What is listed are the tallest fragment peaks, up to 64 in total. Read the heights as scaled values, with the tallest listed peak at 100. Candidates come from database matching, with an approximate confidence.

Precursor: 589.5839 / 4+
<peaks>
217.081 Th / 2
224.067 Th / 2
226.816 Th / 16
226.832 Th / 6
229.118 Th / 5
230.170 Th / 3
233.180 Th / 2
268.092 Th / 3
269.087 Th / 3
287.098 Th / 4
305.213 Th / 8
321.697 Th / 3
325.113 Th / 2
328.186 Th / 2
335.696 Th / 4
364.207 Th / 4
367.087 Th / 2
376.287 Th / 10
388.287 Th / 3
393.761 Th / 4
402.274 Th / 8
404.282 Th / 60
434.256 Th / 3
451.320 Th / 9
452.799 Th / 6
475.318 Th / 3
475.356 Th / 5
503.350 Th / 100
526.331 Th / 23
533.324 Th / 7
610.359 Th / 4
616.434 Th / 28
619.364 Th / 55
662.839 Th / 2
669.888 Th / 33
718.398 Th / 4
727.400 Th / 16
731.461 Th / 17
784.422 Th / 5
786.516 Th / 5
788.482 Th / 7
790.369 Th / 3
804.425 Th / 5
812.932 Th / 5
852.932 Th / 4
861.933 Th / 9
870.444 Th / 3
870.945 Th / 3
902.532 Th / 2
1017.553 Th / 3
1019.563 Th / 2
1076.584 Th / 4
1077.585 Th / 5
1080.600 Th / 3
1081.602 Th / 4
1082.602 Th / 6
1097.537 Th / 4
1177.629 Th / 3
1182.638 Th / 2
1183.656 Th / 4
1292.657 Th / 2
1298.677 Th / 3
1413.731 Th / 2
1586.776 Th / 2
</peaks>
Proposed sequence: [TMTpro]-VVIDGNDTGEFTPVRK[TMTpro]
Certainty: almost certain
Formula: C92[13C]14H173N23[15N]4O32 | Theoretical neutral mass: 2354.3091 Da | Precursor mass error: -1.1 ppm | Explained intensity: 79% | Bond coverage: 12 of 15 | Protein: Pkn protein (pkn, Q6MIK7) | Protein's organism: Bdellovibrio bacteriovorus
Annotation: 217.081 internal DT, 229.118 internal ID, 287.098 internal DGN, 305.213 cleaved tag, 328.186 internal VID, 376.287 a1, 393.761 y4-NH3++, 402.274 y4++, 404.282 b1, 451.320 y1, 452.799 y5++, 475.356 a2, 503.350 b2, 526.331 y6++, 610.359 y8-H2O++, 616.434 b3, 619.364 y8++, 669.888 y9++, 718.398 y10-H2O++, 727.400 y10++, 731.461 b4, 784.422 y11++, 786.516 y4-NH3, 788.482 b5, 804.425 y12-NH3++, 812.932 y12++, 861.933 y13-NH3++, 870.444 y13++, 870.945 y13++ isotope, 902.532 b6, 1017.553 b7

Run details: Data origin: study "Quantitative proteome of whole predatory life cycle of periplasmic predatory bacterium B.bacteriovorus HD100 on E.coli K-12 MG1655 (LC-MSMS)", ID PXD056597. The sample material stems from Bdellovibrio bacteriovorus HD100. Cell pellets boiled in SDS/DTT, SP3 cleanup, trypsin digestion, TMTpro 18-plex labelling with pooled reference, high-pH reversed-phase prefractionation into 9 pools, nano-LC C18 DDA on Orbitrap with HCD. The enzyme used for digestion was trypsin. What were the spectra measured on? Orbitrap Fusion Lumos.